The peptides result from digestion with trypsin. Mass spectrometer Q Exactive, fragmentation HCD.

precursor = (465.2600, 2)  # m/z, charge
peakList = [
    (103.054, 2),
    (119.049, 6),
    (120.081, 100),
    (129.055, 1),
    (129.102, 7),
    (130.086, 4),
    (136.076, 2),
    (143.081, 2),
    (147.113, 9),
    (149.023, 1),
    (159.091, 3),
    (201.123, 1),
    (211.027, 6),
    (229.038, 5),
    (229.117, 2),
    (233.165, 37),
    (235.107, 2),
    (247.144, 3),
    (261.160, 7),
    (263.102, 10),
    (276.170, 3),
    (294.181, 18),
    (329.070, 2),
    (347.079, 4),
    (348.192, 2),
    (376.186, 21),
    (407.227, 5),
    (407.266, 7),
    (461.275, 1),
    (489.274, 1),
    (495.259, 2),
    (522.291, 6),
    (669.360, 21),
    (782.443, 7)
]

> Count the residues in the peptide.
Peptide length = 7 residues.

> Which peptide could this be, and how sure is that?
#1 FLFDLFK	99%

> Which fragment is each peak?
120.081: imm F; 129.102: y1-H2O; 130.086: y1-NH3; 147.113: y1; 201.123: int(DL-CO); 229.117: int(DL); 233.165: a2; 235.107: int(FD-CO); 261.160: b2; 263.102: int(FD); 276.170: y2-H2O; 294.181: y2; 376.186: int(LFD); 407.266: y3; 489.274: int(LFDL); 522.291: y4; 669.360: y5; 782.443: y6

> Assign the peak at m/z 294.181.
Assignment for m/z 294.181: y2, i.e. the last 2 residues (FK), charge 1+.